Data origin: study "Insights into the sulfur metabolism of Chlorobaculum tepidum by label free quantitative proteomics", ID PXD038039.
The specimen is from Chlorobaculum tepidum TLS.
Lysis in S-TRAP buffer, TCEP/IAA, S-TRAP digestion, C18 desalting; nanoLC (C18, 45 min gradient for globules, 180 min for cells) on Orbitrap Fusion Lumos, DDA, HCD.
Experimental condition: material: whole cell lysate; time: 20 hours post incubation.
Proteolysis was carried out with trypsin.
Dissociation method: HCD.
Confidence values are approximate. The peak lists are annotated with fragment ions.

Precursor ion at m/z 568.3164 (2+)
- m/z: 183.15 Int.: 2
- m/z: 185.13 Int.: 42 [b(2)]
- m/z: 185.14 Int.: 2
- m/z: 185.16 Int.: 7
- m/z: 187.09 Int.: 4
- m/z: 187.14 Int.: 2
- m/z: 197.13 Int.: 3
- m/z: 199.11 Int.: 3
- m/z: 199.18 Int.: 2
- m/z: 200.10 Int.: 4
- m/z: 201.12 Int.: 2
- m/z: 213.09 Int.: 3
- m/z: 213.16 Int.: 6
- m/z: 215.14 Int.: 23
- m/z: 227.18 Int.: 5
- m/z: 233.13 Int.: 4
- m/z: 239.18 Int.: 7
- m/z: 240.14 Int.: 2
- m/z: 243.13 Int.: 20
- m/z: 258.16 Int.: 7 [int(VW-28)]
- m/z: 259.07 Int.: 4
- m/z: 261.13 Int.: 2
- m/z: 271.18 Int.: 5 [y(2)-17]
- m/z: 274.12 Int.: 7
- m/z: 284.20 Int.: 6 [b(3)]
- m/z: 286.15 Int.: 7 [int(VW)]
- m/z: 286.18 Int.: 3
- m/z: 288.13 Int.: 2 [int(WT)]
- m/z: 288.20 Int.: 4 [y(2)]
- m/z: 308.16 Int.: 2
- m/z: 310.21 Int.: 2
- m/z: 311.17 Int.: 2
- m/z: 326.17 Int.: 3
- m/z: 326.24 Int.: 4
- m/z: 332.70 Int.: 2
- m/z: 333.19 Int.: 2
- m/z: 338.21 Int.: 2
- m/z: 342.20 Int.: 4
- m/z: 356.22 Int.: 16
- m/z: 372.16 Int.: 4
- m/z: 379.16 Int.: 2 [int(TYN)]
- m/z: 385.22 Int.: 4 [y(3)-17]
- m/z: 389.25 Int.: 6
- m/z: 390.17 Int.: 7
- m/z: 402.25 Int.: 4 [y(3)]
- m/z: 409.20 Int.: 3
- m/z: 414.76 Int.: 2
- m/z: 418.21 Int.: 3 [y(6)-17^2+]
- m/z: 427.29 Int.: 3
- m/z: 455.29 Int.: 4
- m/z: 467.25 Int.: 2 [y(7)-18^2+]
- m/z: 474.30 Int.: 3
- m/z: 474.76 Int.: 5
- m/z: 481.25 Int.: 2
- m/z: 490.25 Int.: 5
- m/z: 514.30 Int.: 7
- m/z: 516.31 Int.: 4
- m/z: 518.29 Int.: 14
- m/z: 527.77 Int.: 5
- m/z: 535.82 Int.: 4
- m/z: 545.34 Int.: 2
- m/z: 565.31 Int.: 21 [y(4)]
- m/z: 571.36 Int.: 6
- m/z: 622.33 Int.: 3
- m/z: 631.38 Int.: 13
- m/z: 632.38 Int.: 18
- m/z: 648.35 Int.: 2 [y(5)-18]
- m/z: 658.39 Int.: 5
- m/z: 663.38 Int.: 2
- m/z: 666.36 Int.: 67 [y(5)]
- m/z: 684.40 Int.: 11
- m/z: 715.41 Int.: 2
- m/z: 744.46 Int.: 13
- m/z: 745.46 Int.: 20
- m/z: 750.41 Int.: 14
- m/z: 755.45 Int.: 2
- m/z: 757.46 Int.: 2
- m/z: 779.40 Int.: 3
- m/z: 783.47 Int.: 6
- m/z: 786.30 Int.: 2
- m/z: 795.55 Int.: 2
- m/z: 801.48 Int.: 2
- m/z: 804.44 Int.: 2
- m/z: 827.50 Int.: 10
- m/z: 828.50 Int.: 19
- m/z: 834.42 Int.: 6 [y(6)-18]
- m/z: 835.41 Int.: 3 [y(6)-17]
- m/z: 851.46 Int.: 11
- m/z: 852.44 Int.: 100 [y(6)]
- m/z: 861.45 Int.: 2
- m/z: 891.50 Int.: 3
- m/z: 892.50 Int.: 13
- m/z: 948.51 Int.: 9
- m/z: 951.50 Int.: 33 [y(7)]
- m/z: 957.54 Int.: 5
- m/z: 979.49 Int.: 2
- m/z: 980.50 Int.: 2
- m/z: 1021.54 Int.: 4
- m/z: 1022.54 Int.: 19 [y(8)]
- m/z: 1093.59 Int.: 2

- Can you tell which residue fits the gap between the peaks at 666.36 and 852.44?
  Spacing 186.08 -> tryptophan (W), residue mass 186.08.

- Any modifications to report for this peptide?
  No, none.

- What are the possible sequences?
  LAVWTYNIR
Estimated confidence: near certain, 99%
Looks chimeric with: LEM(ox)LLETLR (2+), giving b(2) 243.13, y(3) 389.25, b(3) 390.17, y(4) 518.29, y(5) 631.38, y(6) 744.46, y(7) 891.50